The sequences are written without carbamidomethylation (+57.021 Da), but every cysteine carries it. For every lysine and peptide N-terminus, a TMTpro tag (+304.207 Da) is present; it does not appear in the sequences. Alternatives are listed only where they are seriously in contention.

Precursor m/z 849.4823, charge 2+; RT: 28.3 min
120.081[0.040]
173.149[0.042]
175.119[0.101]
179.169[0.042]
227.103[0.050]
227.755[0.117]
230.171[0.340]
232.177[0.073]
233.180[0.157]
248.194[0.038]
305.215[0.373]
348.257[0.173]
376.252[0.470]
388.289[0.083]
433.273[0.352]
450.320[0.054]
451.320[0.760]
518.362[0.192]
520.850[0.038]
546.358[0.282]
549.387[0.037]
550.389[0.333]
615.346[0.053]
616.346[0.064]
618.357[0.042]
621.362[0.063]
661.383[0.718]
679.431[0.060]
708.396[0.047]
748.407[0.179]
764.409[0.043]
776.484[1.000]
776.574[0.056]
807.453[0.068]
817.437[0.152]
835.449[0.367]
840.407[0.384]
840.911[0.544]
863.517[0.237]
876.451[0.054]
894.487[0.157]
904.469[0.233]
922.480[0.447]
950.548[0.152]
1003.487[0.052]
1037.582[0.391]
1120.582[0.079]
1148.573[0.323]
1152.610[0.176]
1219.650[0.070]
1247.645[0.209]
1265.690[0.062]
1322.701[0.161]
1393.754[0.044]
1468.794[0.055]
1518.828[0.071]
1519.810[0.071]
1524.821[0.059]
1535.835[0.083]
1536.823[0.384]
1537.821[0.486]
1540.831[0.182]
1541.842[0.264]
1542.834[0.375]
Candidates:
  AGIDSSSPEVK, 0.99
Modified residues: only the fixed ones | Chemical formula: C61[13C]14H126N14[15N]4O25 | Monoisotopic mass: 1696.9493 Da | Precursor error: +0.5 ppm | Intensity explained: 63% | Bonds covered: 10 of 10 | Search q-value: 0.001 | Precursor neutral mass: 1696.950 Da | Termini: one end was not made by the enzyme | Residues whose order the peaks leave open: none
Fragment annotation: 776.484 y4, 451.320 y1, 661.383 b4, 376.252 b1, 922.480 b7, 1037.582 y7, 305.215 intact tag, 835.449 b6, 433.273 b2, 550.389 y2, 1148.573 b9, 546.358 b3, 863.517 y5, 904.469 b7-H2O, 1247.645 b10, 518.362 a3, 1152.610 y8, 348.257 a1, 1322.701 y10, 894.487 a7, 817.437 b6-H2O, 950.548 y6, 1120.582 a9, 1219.650 a10, 807.453 a6, 1265.690 y9, 679.431 y3, 227.103 PE internal

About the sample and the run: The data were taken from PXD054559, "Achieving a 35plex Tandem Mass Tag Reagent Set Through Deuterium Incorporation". Species of origin: Homo sapiens. Digestion: trypsin. Tandem mass spectra were obtained by HCD.